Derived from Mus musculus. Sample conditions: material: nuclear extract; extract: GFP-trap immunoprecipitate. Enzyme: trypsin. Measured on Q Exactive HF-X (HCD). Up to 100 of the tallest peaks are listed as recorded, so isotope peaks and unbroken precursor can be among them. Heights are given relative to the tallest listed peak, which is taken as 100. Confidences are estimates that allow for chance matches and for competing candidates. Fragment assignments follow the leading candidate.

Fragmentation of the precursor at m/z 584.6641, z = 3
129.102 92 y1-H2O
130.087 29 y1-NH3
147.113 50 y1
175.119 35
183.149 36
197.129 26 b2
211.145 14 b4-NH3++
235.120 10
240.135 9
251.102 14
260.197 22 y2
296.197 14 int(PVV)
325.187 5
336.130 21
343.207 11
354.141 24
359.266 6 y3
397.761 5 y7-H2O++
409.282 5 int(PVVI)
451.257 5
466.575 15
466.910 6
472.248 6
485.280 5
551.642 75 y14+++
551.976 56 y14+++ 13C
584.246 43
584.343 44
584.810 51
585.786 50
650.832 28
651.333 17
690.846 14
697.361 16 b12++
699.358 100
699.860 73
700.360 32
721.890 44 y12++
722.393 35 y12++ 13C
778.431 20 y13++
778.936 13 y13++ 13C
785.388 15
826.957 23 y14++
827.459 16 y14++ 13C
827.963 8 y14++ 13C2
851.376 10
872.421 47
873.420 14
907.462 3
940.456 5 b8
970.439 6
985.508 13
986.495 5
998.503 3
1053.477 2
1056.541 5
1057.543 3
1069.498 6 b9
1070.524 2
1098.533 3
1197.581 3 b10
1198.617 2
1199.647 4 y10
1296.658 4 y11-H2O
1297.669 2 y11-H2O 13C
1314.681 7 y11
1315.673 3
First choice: VPIKDEEEEKPVVIK
Reliability: 0.99
Monoisotopic mass: 1750.9717 Da
Intensity explained: 43%
Bond coverage: 11 of 14
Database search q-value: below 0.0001
From protein: Targeting protein for Xklp2 (Tpx2, A2APB8)
Protein positions: 497-511
Protein's organism: Mus musculus
Measured neutral mass: 1750.970 Da